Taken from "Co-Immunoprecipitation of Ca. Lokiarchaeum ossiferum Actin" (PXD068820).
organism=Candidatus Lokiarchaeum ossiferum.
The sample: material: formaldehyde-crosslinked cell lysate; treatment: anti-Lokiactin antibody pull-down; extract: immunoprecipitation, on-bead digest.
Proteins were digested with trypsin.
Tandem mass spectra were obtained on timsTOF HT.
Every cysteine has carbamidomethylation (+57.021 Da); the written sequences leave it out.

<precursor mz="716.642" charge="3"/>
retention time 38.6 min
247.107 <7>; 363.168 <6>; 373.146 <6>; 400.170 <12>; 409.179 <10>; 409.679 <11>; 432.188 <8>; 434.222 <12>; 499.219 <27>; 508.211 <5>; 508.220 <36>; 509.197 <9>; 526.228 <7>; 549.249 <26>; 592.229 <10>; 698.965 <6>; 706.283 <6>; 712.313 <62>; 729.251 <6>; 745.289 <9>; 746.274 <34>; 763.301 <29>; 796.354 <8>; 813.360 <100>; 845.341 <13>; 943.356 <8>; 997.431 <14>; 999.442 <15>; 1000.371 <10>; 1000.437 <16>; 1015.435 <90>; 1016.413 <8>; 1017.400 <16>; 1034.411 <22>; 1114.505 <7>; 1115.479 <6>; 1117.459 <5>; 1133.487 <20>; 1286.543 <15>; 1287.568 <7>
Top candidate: QYANDNGVDGVW[+15.9949]TYDDATK
Assignment confidence: strong
Modifications: oxidation on W12
Elemental formula: C92H130N24O36
Matched intensity: 78%
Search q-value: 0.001
Ions assigned: 434.222 is y_4, 549.249 is y_5, 712.313 is y_6, 813.360 is y_7, 1015.435 is y_8, 508.220 is y_8 2+, 1114.505 is y_9, 1286.543 is y_11, 363.168 is b_3, 592.229 is b_5, 706.283 is b_6, 763.301 is b_7, 1034.411 is b_10, 1133.487 is b_11, 997.431 is y_8-H2O, 499.219 is y_8-H2O 2+, 745.289 is b_7-H2O, 746.274 is b_7-NH3, 845.341 is b_8-NH3, 1016.413 is b_10-H2O, 1017.400 is b_10-NH3, 1115.479 is b_11-H2O